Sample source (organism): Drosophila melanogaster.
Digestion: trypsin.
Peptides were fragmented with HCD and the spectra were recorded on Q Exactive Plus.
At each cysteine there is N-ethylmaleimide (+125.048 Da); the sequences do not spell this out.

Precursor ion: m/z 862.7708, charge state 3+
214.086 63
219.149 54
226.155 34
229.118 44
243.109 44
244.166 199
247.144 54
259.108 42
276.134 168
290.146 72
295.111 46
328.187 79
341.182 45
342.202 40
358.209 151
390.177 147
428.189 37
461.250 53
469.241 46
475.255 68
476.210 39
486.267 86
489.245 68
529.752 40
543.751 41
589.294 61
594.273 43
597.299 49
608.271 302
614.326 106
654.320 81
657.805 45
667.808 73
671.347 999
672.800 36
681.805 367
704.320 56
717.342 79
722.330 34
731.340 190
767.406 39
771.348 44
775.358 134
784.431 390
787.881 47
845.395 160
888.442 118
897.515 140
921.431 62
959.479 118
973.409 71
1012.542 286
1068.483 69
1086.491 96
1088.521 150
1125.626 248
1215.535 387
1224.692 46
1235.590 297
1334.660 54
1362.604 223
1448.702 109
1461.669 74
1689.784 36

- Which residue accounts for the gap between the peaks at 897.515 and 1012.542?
  Gap: 115.027 | Match: aspartate (D) | Residue mass: 115.027

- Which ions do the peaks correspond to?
  244.166 → y2+ +PK
358.209 → y3+ +N
486.267 → y4+ +Q
614.326 → y5+ +Q
671.347 → y6+ +G
784.431 → y7+ +L
897.515 → y8+ +L
1012.542 → y9+ +D
1125.626 → y10+ +L
1224.692 → y11+ +V
295.111 → b2+ +FM[+15.9949]
771.348 → b6+
973.409 → b8+ +SD
1086.491 → b9+ +L
543.751 → b9++
1215.535 → b10+ +E
608.271 → b10++
1362.604 → b11+ +F
681.805 → b11++
1461.669 → b12+ +V
731.340 → b12++
787.881 → b13++ +L
1689.784 → b14+ +D
845.395 → b14++
226.155 → y2-H2O+
341.182 → y3-NH3+
469.241 → y4-NH3+
597.299 → y5-NH3+
654.320 → y6-NH3+
767.406 → y7-NH3+
1068.483 → b9-H2O+
672.800 → b11-H2O++
722.330 → b12-H2O++
219.149 → internal FV-CO
229.118 → internal DL
243.109 → internal QN
247.144 → internal FV
328.187 → internal VLD
342.202 → internal LDL
428.189 → internal GQQN
475.255 → internal FVLD

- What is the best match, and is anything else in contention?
  FM[+15.9949]PHELSDLEFVLDLLGQQNPK, 99%

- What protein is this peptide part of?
  Tubulin-specific chaperone D (Tbcd, Q9VQ78), residues 110 to 131.

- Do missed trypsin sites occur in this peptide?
  None present.

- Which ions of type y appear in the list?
  y2, y3, y4, y5, y6, y7, y8, y9, y10 and y11.

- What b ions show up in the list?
  b2, b6, b8, b9, b10, b11, b12, b13 and b14.